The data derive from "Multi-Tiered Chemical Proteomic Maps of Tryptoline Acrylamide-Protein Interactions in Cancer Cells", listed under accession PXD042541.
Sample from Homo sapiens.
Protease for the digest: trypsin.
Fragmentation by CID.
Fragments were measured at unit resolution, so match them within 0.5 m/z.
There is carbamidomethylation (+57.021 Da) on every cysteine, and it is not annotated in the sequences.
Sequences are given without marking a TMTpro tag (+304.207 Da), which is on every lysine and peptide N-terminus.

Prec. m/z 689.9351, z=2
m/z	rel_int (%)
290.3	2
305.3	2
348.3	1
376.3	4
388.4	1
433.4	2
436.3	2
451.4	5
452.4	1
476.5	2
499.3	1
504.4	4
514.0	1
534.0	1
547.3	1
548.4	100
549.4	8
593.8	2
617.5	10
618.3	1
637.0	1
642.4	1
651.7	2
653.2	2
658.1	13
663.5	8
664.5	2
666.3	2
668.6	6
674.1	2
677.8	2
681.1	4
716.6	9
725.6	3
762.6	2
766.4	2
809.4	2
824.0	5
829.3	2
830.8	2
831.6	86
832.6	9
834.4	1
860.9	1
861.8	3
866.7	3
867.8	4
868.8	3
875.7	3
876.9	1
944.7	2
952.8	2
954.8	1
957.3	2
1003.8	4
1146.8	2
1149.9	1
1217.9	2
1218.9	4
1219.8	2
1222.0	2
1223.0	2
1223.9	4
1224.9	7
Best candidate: AGALVDPK
Probability correct: 99%
Formula: C50[13C]14H109N11[15N]4O17
Calculated mass: 1377.8477 Da
Mass error: +5.8 ppm
Protein match: Histone-lysine N-methyltransferase EHMT1 (EHMT1, Q9H9B1)
Protein's organism: Homo sapiens
Observed mass: 1377.856 Da
Ions assigned:
376.3  b1
451.4  y1
452.4  y1 13C
476.5  a3
504.4  b3
548.4  y2
549.4  y2 13C
617.5  b4
618.3  b4 13C
663.5  y3
664.5  y3 13C
681.1  prec-H2O^2
716.6  b5
762.6  y4
831.6  b6
832.6  b6 13C
875.7  y5
876.9  y5 13C
1003.8  y7